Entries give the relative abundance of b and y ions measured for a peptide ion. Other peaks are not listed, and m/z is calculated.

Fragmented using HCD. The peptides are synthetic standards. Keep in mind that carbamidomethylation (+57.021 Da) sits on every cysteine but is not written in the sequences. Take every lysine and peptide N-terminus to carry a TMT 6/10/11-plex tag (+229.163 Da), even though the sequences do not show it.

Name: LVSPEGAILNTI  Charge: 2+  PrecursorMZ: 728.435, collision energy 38
883.509=100% b7
996.593=36% b8
529.355=33% b3
812.472=32% b6
442.323=22% b2
343.254=13% b1
233.150=12% y2
755.450=9% b5
1109.677=9% b9
132.102=3% y1
1223.720=3% b10
347.193=2% y3

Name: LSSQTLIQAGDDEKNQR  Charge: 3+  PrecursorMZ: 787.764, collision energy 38
746.425=100% b5
452.264=96% y5^2+
509.778=88% y6^2+
859.509=75% b6
645.377=51% b4
343.254=47% b1
175.119=35% y1
387.743=29% y4^2+
972.593=27% b7
430.286=23% b2
903.521=20% y5
1010.019=20% y16^2+
1190.596=20% y8
1261.633=20% y9
1094.087=19% b16^2+
631.320=17% y9^2+
695.350=17% y10^2+
517.318=16% b3
751.892=15% y11^2+
1018.548=14% y6
595.802=11% y8^2+
303.178=10% y2
1389.692=10% y10
417.220=9% y3
774.478=9% y4
966.503=9% y15^2+
1100.651=9% b8
808.434=7% y12^2+
1502.776=7% y11
858.958=6% y13^2+
1343.737=6% b11
567.291=5% y7^2+
1458.764=5% b12
922.987=4% y14^2+
1133.575=4% y7
1030.057=3% b15^2+
1171.688=3% b9
1615.860=2% y12
1716.908=2% y13

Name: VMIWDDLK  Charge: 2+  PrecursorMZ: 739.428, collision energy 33
489.360=100% y2
989.496=79% b6
329.239=76% b1
460.279=74% b2
573.363=67% b3
905.493=66% y5
1149.618=62% y7
604.387=61% y3
874.469=45% b5
376.276=37% y1
1018.577=33% y6
719.414=29% y4
759.443=17% b4
1102.580=14% b7